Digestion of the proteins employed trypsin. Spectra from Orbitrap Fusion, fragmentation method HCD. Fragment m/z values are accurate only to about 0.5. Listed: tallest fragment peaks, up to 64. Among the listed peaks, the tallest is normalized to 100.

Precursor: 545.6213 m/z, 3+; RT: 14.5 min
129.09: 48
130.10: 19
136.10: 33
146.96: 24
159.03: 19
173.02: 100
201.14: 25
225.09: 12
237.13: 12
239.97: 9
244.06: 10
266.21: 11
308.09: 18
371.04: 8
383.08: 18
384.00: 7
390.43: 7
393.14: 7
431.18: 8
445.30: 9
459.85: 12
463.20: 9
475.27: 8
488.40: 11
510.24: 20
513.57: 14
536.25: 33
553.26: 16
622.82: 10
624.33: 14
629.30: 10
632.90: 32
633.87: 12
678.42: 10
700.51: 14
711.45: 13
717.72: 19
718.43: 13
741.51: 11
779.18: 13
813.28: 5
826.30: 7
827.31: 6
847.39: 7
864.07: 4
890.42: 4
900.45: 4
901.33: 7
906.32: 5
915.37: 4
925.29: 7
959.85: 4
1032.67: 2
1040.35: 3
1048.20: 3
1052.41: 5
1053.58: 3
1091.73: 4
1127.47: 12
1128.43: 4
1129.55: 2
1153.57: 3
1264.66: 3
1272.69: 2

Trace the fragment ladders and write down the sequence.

From precursor m/z 545.6213 and charge 3+, the neutral mass comes to 1633.842 Da.

y ions: C-terminus first, starting mass water plus a proton (19.018):
y1 146.96: +127.94 = K/Q
y3 383.08: +236.12 = a mass that would fit H + V
y5 553.26: +170.18 = a mass that would fit A + V, or G + L/I
y6 624.33: +71.07 = A
y7 711.45: +87.12 = S
y8 826.30: +114.85 = D
y9 925.29: +98.99 = V
y10 1040.35: +115.06 = D
y11 1127.47: +87.12 = S
y12 1264.66: +137.19 = H
Difference between MH+ and the last y ion: 370.19 = an unassigned stretch

Beginning at a proton (1.007), read the b ions from the N-terminus:
b2 201.14: +200.13 = a mass that would fit A + E, or C + P, or L/I + S, or T + V
b4 371.04: +169.90 = a mass that would fit A + V, or G + L/I
b? 1153.57: +782.53 = an unassigned stretch

Given the precursor mass, the b ion at 1153.57 and the y ion at 553.26 break bonds that are 70.97 apart: A
Given the precursor mass, the b ion at 1153.57 and the y ion at 383.08 break bonds that are 99.21 apart: V

Reading, N- to C-terminus: [200.13 Da][169.90 Da]HSDVDSAAV[236.12 Da](K/Q) (unresolved stretches are given as masses).

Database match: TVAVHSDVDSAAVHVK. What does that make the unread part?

- TV: calculated 200.116, observed 200.13
- AV: calculated 170.106, observed 169.90
- HV: calculated 236.127, observed 236.12
Its calculated mass is 1633.842 Da, and the precursor gives 1633.842.

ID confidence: confident, 99%
Marked peaks:
y1+ +K: 146.96
y3+ +HV: 383.08
y5+ +AV: 553.26
y6+ +A: 624.33
y7+ +S: 711.45
y8+ +D: 826.30
y9+ +V: 925.29
y10+ +D: 1040.35
y11+ +S: 1127.47
y12+ +H: 1264.66
y12++: 632.90
y14++ +AV: 717.72
b2+ +TV: 201.14
b4+ +AV: 371.04
b12+: 1153.57
y1-H2O+: 129.09
y5-NH3+: 536.25
b9-H2O+: 906.32
a2+: 173.02
a3+: 244.06
y9++ or b9++: 463.20
y11+ isotope: 1128.43